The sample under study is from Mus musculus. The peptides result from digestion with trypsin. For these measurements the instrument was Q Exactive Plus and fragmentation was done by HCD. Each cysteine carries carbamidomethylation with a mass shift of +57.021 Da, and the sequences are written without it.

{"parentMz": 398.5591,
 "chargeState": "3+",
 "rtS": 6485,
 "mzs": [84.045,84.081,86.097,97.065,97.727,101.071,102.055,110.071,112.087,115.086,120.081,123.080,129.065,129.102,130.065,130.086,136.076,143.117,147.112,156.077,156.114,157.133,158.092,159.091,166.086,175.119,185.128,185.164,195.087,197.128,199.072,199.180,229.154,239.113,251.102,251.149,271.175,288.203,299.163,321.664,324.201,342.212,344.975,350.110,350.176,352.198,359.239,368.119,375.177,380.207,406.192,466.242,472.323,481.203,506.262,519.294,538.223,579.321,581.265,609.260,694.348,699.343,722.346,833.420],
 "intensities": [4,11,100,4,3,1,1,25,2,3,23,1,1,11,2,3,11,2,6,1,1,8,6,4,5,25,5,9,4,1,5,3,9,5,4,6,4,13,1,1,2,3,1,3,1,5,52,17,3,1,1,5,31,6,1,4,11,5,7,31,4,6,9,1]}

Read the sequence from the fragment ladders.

The precursor is at m/z 398.5591, its charge is 3+, and its neutral mass is 1192.655 Da.

y series, read from the C-terminus, beginning at water plus a proton (19.018):
y1 175.119: +156.101 = R
y2 288.203: +113.084 = L/I
y3 359.239: +71.036 = A
y4 472.323: +113.084 = L/I
The whole peptide (MH+) lies 721.34 above the last y ion, matching residues left unassigned

b ladder, starting at 1.007 for a proton, read from the N-terminus:
b ion 368.119: +367.112 = residues left unassigned
b ion 481.203: +113.084 = L/I
b ion 538.223: +57.020 = G
b ion 609.260: +71.037 = A
b ion 722.346: +113.086 = L/I

The steps fix [367.112]LGALLALR, where a mass stands for residues that they leave open. Mass does not tell L from I, so L stands for either.

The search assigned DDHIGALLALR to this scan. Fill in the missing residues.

The gap of 367.112 is DDH, calculated 367.113.
The whole peptide comes to 1192.656 Da, against 1192.655 measured.

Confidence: 0.99
Labelled peaks: Imm-L/I = 86.097 | y3+ = 359.239 | b6+ = 609.260 | y4+ = 472.323 | y1+ = 175.119 | Imm-H = 110.071 | b3+ = 368.119 | y2+ = 288.203 | b5+ = 538.223 | b7+ = 722.346 | internal-AL-CO = 157.133 | a6+ = 581.265 | y1-NH3+ = 158.092 | b4+ = 481.203 | internal-HI = 251.149 | internal-AL = 185.128 | y2-NH3+ = 271.175 | a7+ = 694.348 | b3-H2O+ = 350.110 | y3-NH3+ = 342.212 | Imm-R-NH3 = 112.087 | internal-GA-CO = 101.071 | internal-GA = 129.065